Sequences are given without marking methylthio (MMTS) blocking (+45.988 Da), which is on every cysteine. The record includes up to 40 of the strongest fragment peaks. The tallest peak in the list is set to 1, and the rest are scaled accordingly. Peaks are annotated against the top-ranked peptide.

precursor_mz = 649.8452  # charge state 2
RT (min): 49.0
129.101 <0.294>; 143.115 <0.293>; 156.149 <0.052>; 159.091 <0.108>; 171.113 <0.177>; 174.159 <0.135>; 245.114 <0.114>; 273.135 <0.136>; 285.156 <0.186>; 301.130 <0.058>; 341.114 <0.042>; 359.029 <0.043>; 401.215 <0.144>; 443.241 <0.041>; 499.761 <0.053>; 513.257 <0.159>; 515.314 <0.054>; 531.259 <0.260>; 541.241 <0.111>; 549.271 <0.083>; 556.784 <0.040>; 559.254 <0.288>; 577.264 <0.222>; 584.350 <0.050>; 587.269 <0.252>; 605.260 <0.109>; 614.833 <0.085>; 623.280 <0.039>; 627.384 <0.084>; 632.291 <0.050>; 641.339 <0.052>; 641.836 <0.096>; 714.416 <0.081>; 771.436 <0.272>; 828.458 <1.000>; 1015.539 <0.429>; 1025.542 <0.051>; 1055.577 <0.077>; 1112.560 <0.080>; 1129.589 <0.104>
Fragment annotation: W immonium = 159.091, b2 = 171.113, y2 = 245.114, int. NW-CO = 273.135, b3 = 285.156, int. NW = 301.130, y3 = 401.215, y5 = 627.384, p-NH3++ = 641.339, y6 = 714.416, y7 = 771.436, y8 = 828.458
Matches:
1. GLNWGGSLIRPE	confident, 99%
Formula: C58H91N17O17
Monoisotopic mass: 1297.6779 Da
Error: -1.6 ppm
Cleavages seen: 8 of 11
Measured neutral mass: 1297.676 Da
Peptide ends: one end was not made by the enzyme
Order taken from the database: G1-L2, P11-E12

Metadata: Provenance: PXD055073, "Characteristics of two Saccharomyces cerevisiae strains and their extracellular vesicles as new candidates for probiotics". This one is from Saccharomyces cerevisiae. Sample conditions: material: extracellular vesicles. The digestion used trypsin. Instrument for these spectra: Q Exactive.